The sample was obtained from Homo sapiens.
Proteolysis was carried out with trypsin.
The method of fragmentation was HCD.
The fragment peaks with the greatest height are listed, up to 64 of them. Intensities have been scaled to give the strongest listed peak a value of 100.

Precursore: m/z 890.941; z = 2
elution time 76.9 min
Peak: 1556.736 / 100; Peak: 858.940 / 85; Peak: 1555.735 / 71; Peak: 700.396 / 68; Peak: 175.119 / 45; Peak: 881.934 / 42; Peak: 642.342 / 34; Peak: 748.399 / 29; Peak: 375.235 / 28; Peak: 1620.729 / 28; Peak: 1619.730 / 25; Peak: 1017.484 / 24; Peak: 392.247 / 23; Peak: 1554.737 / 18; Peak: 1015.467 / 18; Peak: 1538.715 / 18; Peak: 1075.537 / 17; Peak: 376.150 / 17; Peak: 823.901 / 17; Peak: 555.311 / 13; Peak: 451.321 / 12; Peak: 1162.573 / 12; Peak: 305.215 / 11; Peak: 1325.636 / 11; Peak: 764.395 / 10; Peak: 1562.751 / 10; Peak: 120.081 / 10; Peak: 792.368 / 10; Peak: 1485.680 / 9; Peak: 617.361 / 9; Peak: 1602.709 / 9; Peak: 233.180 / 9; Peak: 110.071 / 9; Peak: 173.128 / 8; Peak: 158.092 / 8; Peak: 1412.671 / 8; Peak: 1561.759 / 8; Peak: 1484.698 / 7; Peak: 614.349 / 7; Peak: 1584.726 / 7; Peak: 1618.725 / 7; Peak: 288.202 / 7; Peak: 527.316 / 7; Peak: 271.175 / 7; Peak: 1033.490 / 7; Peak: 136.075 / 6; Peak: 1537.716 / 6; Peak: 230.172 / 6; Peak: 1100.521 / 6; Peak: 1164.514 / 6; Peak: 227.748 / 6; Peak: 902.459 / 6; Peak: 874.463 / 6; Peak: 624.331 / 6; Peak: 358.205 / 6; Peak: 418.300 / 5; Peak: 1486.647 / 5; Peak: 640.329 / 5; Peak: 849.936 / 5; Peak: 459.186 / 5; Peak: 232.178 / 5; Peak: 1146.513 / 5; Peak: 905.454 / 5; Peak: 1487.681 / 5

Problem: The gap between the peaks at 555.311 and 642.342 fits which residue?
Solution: They sit 87.031 apart, and that matches serine (S) (residue mass 87.032).

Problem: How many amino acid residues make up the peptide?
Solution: 12 residues.

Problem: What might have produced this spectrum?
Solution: {"(+304.21)-SYSPYDM(+15.99)LESIR": "confident"}

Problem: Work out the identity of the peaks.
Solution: 858.940: precursor-CH4SO²⁺ | 700.396: y6-CH4SO | 175.119: y1 | 881.934: precursor-H2O²⁺ | 642.342: b3 | 375.235: y3 | 1017.484: b6 | 392.247: b1 | 1075.537: y9-CH4SO | 376.150: internal PYD | 555.311: b2 | 1162.573: y10-CH4SO | 305.215: whole tag | 1325.636: y11-CH4SO | 764.395: y6 | 617.361: y5 | 158.092: y1-NH3 | 614.349: a3 | 288.202: y2 | 527.316: a2 | 271.175: y2-NH3 | 136.075: imm. Y | 1100.521: b7-CH4SO | 1164.514: b7 | 902.459: b5 | 874.463: a5 | 624.331: b3-H2O | 358.205: y3-NH3 | 1146.513: b7-H2O

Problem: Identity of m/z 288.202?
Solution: m/z 288.202: y2, the last 2 residues (IR), charge 1+.

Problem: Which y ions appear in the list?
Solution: y1, y2, y3, y5 and y6.

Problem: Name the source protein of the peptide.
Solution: Annexin A2 (ANXA2, P07355), residues 234 to 245 (other genes whose proteins hold it: 1).